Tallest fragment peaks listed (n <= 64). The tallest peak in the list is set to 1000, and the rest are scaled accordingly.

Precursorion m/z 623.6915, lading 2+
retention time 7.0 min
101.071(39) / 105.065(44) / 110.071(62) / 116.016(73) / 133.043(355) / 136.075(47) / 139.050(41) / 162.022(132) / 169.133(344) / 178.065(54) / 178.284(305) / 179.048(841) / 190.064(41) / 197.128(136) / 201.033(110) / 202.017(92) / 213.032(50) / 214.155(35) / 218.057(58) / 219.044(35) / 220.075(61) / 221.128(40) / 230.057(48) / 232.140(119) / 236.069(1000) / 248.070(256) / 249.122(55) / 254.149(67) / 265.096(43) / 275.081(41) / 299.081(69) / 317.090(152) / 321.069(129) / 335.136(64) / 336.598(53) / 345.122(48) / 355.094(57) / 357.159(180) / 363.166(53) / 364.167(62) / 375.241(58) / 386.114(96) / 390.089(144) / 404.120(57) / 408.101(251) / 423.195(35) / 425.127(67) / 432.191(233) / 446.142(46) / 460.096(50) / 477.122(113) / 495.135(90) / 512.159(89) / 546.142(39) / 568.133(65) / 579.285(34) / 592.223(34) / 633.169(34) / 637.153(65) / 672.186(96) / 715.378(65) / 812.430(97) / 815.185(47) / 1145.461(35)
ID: SC(+57.02)C(+57.02)SC(+57.02)C(+57.02)PVGC(+57.02), probability 0.99
Monoisotopic mass: 1245.3705 Da | Error: -1.7 ppm | Intensity explained: 62% | Backbone bonds with an ion: 8 of 9 | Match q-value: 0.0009
Annotation:
- 179.048: y1
- 236.069: y2
- 335.136: y3
- 432.191: y4
- 592.223: y5
- 248.070: b2
- 408.101: b3
- 495.135: b4
- 815.185: b6
- 218.057: y2-18
- 230.057: b2-18
- 390.089: b3-18
- 477.122: b4-18
- 637.153: b5-18
- 220.075: a2
- 169.133: PV-28 internal
- 197.128: PV internal
- 254.149: PVG internal
- 321.069: C(+57.02)C(+57.02) internal
- 357.159: C(+57.02)PV internal
- 568.133: C(+57.02)C(+57.02)SC(+57.02) internal
- 133.043: immonium C(cam)

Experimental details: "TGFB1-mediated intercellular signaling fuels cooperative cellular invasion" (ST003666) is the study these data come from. The specimen is from Homo sapiens. Sample conditions: material: conditioned medium; strain: follower subpopulation. The proteins had been digested by trypsin. Setup: Thermo Orbitrap Fusion Lumos Tribrid, HCD.